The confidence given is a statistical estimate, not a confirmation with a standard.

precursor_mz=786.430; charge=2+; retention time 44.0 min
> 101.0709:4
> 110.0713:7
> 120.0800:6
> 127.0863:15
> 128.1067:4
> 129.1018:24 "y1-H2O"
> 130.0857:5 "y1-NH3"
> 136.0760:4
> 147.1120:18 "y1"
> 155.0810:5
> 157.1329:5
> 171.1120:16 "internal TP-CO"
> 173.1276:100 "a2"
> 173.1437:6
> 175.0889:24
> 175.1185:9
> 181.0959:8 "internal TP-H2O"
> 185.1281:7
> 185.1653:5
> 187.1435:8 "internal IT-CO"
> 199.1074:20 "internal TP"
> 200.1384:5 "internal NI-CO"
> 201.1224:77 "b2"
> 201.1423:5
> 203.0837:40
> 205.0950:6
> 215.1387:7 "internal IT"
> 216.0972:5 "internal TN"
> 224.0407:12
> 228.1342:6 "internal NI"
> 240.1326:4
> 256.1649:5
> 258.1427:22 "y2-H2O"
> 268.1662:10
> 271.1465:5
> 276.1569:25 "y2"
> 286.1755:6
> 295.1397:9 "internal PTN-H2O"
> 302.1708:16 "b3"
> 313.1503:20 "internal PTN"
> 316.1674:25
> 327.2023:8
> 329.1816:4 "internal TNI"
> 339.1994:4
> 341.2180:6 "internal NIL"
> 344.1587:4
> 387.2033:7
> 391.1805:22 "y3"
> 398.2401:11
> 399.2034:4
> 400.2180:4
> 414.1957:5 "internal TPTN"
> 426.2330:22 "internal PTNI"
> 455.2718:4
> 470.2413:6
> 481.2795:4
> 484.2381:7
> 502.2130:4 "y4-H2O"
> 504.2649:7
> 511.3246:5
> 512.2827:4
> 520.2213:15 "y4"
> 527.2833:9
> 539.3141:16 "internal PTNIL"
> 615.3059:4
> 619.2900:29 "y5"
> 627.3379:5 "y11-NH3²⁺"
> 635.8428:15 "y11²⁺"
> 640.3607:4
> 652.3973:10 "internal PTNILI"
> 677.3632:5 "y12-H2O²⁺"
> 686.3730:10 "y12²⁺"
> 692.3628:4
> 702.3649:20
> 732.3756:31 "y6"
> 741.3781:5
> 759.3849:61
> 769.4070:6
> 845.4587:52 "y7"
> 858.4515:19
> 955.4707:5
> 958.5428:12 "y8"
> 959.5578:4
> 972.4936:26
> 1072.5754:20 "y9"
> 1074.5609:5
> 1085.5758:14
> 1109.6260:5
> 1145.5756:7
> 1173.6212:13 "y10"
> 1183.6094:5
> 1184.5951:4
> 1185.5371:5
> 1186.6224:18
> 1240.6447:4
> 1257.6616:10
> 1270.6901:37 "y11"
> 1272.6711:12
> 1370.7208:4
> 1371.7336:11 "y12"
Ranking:
- SITPTNILIVEDEK, probability 0.99
Modifications: none; Molecular formula: C69H118N16O25; Calculated monoisotopic mass: 1570.8454 Da; Intensity explained: 57%; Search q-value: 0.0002; Measured neutral mass: 1570.845 Da; Order not shown by the fragments: S1-I2

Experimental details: Peptides were generated by digestion with trypsin. MS instrument: Q Exactive HF.